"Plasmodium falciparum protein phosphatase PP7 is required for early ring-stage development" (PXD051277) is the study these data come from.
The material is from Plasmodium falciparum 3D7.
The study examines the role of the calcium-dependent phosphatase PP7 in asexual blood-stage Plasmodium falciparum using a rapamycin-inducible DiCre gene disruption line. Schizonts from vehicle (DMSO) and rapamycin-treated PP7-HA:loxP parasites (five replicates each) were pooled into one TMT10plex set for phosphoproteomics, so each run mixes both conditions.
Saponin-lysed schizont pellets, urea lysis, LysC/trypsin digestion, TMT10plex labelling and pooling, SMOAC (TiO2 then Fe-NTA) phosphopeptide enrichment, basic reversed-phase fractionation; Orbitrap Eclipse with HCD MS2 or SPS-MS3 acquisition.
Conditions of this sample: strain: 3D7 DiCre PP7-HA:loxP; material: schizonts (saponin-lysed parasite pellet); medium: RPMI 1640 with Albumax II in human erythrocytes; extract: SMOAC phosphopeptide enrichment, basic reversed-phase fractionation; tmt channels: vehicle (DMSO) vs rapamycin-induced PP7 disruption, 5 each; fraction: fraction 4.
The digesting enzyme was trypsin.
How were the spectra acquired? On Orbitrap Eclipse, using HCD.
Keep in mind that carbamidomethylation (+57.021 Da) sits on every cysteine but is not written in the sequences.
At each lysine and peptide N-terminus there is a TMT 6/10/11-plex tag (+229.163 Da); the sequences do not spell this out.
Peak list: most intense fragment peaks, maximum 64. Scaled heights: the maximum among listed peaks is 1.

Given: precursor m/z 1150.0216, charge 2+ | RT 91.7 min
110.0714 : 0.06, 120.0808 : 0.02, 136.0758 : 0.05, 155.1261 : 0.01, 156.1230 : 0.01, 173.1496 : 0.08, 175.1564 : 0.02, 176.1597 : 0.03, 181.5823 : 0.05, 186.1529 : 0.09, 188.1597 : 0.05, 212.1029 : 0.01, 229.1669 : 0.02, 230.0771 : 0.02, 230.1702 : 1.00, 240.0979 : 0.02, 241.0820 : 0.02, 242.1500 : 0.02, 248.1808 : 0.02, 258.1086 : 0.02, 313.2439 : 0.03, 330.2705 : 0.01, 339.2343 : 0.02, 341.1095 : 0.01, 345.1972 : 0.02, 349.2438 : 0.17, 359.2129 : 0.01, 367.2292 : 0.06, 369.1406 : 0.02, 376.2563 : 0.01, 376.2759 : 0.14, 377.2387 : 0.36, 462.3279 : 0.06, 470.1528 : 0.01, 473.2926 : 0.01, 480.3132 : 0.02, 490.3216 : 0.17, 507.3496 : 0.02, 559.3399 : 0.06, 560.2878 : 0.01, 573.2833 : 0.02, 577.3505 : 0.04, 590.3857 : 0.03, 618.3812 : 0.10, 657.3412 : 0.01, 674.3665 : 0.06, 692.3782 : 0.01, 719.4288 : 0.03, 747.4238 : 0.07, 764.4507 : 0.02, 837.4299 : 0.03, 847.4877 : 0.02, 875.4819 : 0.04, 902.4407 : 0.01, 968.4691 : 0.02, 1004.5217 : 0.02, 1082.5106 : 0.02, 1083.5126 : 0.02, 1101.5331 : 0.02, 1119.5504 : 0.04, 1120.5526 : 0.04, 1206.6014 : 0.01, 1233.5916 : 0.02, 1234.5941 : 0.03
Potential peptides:
#1 FIQEQEDNMYDS[+79.9663]NK	confident
Matched intensity: 76%
Cleavages seen: 9 of 13
Protein match: Uncharacterized protein (PF3D7_0912000, Q8I332)
Measured neutral mass: 2298.029 Da
Identified fragments: 120.08 = imm. F, 136.08 = imm. Y, 230.08 = DN internal, 230.17 = whole tag, 240.10 = QE-H2O internal, 242.15 = IQ internal, 258.11 = QE internal, 349.24 = a1, 376.28 = y1, 377.24 = b1, 462.33 = a2, 473.29 = y2-NH3, 490.32 = b2, 559.34 = y3-H3PO4, 590.39 = a3, 618.38 = b3, 674.37 = y4-H3PO4, 719.43 = a4, 747.42 = b4, 837.43 = y5-H3PO4, 847.49 = a5, 875.48 = b5, 968.47 = y6-H3PO4, 1004.52 = b6, 1082.51 = y7-H3PO4, 1083.51 = y7-H3PO4 13C, 1101.53 = b7-H2O, 1119.55 = b7, 1120.55 = b7 13C, 1233.59 = b8, 1234.59 = b8 13C